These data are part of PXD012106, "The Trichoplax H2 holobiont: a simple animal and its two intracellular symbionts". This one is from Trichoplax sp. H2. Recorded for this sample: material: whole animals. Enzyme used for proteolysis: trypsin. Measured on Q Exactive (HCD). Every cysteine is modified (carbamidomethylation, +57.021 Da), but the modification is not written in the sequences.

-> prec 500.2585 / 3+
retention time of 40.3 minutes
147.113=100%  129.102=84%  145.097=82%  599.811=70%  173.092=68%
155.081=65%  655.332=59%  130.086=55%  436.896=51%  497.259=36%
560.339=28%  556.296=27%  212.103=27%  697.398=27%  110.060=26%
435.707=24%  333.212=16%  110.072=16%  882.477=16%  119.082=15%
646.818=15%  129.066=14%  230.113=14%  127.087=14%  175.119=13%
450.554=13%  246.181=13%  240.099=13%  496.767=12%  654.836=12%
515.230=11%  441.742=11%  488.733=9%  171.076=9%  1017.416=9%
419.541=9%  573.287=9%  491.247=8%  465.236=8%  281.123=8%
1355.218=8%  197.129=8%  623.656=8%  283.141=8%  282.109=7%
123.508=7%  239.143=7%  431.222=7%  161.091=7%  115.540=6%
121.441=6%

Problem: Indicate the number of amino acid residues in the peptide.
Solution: Peptide length = 14 residues.

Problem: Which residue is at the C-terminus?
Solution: Lysine (K)

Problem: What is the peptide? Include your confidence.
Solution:
1. ATQSTQGQHNLSVK, 99%

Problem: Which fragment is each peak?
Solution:
110.07: Imm-H
129.10: y1-18
130.09: y1-17
145.10: a2
147.11: y1
155.08: b2-18
173.09: b2
212.10: int(TQ-18)
230.11: int(TQ)
246.18: y2
283.14: b3-18
333.21: y3
441.74: y8(2+)
496.77: y9-18(2+)
497.26: y9-17(2+)
556.30: y10(2+)
560.34: y5
599.81: y11(2+)
654.84: y12-18(2+)
655.33: y12-17(2+)
697.40: y6
882.48: y8

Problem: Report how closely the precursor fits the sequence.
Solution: Theory gives m/z 500.2585; the error is then +0.1 ppm.